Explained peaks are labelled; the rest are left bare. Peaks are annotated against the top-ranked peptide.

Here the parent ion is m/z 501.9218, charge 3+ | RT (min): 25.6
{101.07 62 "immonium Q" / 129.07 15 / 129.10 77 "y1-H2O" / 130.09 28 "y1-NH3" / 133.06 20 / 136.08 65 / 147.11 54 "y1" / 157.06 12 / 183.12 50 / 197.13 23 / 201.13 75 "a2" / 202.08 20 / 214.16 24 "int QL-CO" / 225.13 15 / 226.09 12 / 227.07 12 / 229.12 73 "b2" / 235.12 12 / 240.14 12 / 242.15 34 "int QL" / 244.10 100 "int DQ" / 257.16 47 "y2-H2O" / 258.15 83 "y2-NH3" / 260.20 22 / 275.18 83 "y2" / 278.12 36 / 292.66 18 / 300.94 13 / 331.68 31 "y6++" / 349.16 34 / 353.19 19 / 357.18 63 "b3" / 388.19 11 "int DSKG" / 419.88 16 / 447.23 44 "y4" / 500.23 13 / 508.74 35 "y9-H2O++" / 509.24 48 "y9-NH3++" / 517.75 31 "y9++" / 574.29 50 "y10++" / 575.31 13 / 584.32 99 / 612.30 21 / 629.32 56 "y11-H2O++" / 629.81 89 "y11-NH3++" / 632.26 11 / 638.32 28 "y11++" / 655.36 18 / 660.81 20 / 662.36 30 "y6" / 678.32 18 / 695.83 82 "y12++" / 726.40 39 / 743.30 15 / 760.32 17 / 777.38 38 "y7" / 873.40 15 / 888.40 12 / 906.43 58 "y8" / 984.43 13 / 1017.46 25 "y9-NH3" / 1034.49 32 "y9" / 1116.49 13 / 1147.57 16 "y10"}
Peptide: LDQLQEDSKGDQK, 99%
Mods: none | Elemental formula: C61H102N18O26 | Calculated mass: 1502.7213 Da | Backbone bonds with an ion: 10 of 12 | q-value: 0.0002 | Precursor neutral mass: 1502.744 Da | Order taken from the database: S8-K9, G10-D11
Probably co-isolated: YNAAPGTGPR, charge 2, m/z 502.26; its peaks: b2 (278.12), b3 (349.16), y6 (584.32), y7 (655.36), y8 (726.40)

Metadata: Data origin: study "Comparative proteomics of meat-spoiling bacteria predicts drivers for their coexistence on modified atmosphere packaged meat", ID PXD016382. Experimental condition: material: bacterial cells; medium: meat simulation medium; time: exponential growth phase. Peptides were generated by digestion with trypsin. Setup: Q Exactive HF-X, HCD.